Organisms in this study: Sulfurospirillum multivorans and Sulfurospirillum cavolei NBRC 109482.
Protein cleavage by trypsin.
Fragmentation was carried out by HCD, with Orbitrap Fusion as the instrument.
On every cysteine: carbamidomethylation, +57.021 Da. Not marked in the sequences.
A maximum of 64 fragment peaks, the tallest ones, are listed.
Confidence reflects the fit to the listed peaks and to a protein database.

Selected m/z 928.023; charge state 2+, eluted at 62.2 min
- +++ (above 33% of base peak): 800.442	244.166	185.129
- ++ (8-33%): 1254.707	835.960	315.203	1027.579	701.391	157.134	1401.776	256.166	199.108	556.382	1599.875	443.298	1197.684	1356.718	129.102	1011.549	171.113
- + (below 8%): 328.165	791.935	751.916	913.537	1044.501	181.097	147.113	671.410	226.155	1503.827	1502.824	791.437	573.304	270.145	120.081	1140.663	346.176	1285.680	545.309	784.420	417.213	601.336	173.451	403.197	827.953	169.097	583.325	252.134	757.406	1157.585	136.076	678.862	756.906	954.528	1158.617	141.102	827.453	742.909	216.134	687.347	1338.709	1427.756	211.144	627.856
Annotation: 147.113 -> y1, 244.166 -> y2, 315.203 -> y3, 443.298 -> y4, 556.382 -> y5, 671.410 -> y6, 913.537 -> y8, 1027.579 -> y9, 1140.663 -> y10, 1197.684 -> y11, 1254.707 -> y12, 627.856 -> y12++, 1401.776 -> y13, 701.391 -> y13++, 1502.824 -> y14, 751.916 -> y14++, 1599.875 -> y15, 835.960 -> y16++, 185.129 -> b2, 256.166 -> b3, 601.336 -> b6, 129.102 -> y1-H2O, 226.155 -> y2-H2O, 742.909 -> y14-H2O++, 791.437 -> y15-H2O++, 791.935 -> y15-NH3++, 827.453 -> y16-NH3++, 583.325 -> b6-H2O, 157.134 -> a2, 141.102 -> AP-CO internal, 169.097 -> AP internal, 171.113 -> GI internal, 181.097 -> PT-H2O internal, 199.108 -> PT internal, 252.134 -> APT-H2O internal, 270.145 -> APT internal, 328.165 -> PTF-H2O internal, 346.176 -> PTF internal, 403.197 -> PTFG internal, 417.213 -> APTF internal, 573.304 -> PTFGGI internal, 120.081 -> immonium F, 827.953 -> y16-NH3++ 13C, 1503.827 -> y14 13C
Proposed peptide: ALAPTFGGINLEDIKAPK
Est. probability: 98%
Theoretical neutral mass: 1854.0251 Da | Explained intensity: 71% | Backbone bonds with an ion: 15 of 17 | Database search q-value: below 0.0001 | Neutral mass: 1854.031 Da